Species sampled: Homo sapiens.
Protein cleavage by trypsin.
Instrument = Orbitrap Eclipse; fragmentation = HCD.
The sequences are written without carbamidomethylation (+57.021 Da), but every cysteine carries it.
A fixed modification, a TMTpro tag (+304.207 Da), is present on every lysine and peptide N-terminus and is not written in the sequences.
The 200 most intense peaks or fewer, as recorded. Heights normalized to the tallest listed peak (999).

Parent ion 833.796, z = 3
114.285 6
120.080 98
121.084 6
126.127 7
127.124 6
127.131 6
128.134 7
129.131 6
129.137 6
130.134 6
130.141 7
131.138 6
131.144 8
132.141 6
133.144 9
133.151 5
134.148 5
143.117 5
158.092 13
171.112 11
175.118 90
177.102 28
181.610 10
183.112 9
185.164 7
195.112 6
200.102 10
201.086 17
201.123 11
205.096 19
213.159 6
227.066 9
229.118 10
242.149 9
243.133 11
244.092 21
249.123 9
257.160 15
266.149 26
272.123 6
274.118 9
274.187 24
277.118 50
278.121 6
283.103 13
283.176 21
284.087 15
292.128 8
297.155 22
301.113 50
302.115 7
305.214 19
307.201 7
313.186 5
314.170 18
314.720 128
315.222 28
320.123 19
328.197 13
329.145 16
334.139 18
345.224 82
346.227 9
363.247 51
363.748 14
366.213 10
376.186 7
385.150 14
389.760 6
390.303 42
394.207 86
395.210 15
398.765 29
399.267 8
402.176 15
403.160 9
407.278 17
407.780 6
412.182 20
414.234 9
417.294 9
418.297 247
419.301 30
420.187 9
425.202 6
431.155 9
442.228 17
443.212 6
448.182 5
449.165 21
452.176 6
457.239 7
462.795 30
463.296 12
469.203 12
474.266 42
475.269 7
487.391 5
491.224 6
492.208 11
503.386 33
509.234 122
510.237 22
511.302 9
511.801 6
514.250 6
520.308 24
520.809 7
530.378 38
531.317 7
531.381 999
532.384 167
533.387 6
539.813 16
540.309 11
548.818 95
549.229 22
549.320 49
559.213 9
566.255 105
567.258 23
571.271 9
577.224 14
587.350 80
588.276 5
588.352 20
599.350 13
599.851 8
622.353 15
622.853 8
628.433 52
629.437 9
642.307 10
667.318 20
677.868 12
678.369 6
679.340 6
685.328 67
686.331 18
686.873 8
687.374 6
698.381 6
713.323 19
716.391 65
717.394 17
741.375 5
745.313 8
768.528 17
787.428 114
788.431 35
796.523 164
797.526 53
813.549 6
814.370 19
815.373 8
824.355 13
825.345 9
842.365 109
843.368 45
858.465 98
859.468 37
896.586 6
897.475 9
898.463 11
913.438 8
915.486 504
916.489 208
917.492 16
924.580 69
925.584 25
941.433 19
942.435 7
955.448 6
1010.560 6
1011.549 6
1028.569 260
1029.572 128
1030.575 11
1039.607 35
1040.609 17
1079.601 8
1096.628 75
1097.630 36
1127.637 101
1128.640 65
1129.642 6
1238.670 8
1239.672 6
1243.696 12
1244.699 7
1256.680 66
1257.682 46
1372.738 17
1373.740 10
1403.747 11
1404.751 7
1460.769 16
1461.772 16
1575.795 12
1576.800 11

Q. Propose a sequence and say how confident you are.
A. LLPPAQDGFEVLGAAELEAVR (secure)

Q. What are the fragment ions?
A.
m/z 120.08: Imm-F
m/z 121.08: Imm-F M+1
m/z 126.13: reporter ion
m/z 127.12: reporter ion
m/z 127.13: reporter ion
m/z 128.13: reporter ion
m/z 129.13: reporter ion
m/z 129.14: reporter ion
m/z 130.13: reporter ion
m/z 130.14: reporter ion
m/z 131.14: reporter ion
m/z 131.14: reporter ion
m/z 132.14: reporter ion
m/z 133.14: reporter ion
m/z 133.15: reporter ion
m/z 134.15: reporter ion
m/z 143.12: int LG-CO
m/z 158.09: y1-NH3
m/z 171.11: int LG
m/z 175.12: y1
m/z 177.10: int GF-CO
m/z 185.16: int VL-CO
m/z 195.11: int PP
m/z 200.10: int AQ
m/z 201.09: int AE
m/z 201.12: int EV-CO
m/z 205.10: int GF
m/z 213.16: int VL
m/z 229.12: int EV
m/z 242.15: int LGA
m/z 243.13: int EL
m/z 244.09: int QD
m/z 249.12: int FE-CO
m/z 257.16: y2-NH3
m/z 266.15: int PPA
m/z 272.12: int AAE
m/z 274.19: y2
m/z 277.12: int FE
m/z 278.12: int FE M+1
m/z 297.16: int PAQ
m/z 301.11: int QDG
m/z 302.12: int QDG M+1
m/z 305.21: whole tag
m/z 313.19: int LGAA
m/z 314.17: int AEL
m/z 320.12: int DGF
m/z 328.20: y3-NH3
m/z 329.15: int GAAE
m/z 334.14: int GFE
m/z 345.22: y3
m/z 346.23: y3 M+1
m/z 376.19: int FEV
m/z 390.30: a1
m/z 394.21: int PPAQ
m/z 395.21: int PPAQ M+1
m/z 412.18: int PAQD
m/z 418.30: b1
m/z 419.30: b1 M+1
m/z 443.21: int AELE
m/z 448.18: int QDGF
m/z 449.17: int DGFE
m/z 457.24: y4-NH3
m/z 469.20: int PAQDG
m/z 474.27: y4
m/z 475.27: y4 M+1
m/z 503.39: a2
m/z 509.23: int PPAQD
m/z 510.24: int PPAQD M+1
m/z 531.38: b2
m/z 532.38: b2 M+1
m/z 533.39: b2 M+2
m/z 566.26: int PPAQDG
m/z 567.26: int PPAQDG M+1
m/z 587.35: y5
m/z 588.35: y5 M+1
m/z 628.43: b3
m/z 629.44: b3 M+1
m/z 698.38: y6-H2O
m/z 716.39: y6
m/z 717.39: y6 M+1
m/z 768.53: a5
m/z 787.43: y7
m/z 788.43: y7 M+1
m/z 796.52: b5
m/z 797.53: b5 M+1
m/z 858.47: y8
m/z 859.47: y8 M+1
m/z 896.59: a6
m/z 897.48: y9-H2O
m/z 898.46: y9-NH3
m/z 915.49: y9
m/z 916.49: y9 M+1
m/z 917.49: y9 M+2
m/z 924.58: b6
m/z 925.58: b6 M+1
m/z 1010.56: y10-H2O
m/z 1011.55: y10-NH3
m/z 1028.57: y10
m/z 1029.57: y10 M+1
m/z 1030.58: y10 M+2
m/z 1039.61: b7
m/z 1040.61: b7 M+1
m/z 1079.60: b8-NH3
m/z 1096.63: b8
m/z 1097.63: b8 M+1
m/z 1127.64: y11
m/z 1128.64: y11 M+1
m/z 1129.64: y11 M+2
m/z 1238.67: y12-H2O
m/z 1239.67: y12-H2O M+1
m/z 1243.70: b9
m/z 1244.70: b9 M+1
m/z 1256.68: y12
m/z 1257.68: y12 M+1
m/z 1372.74: b10
m/z 1373.74: b10 M+1
m/z 1403.75: y13
m/z 1404.75: y13 M+1
m/z 1460.77: y14
m/z 1461.77: y14 M+1
m/z 1575.80: y15
m/z 1576.80: y15 M+1

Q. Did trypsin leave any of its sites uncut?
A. None present.

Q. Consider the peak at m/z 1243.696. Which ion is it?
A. The annotation at m/z 1243.696 is b9, which stands for the first 9 residues (LLPPAQDGF), charge 1+.

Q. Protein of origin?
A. Immunity-related GTPase family Q protein (IRGQ, Q8WZA9), residues 178 to 198.

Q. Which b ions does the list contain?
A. b1, b2, b3, b5, b6, b7, b8, b9 and b10.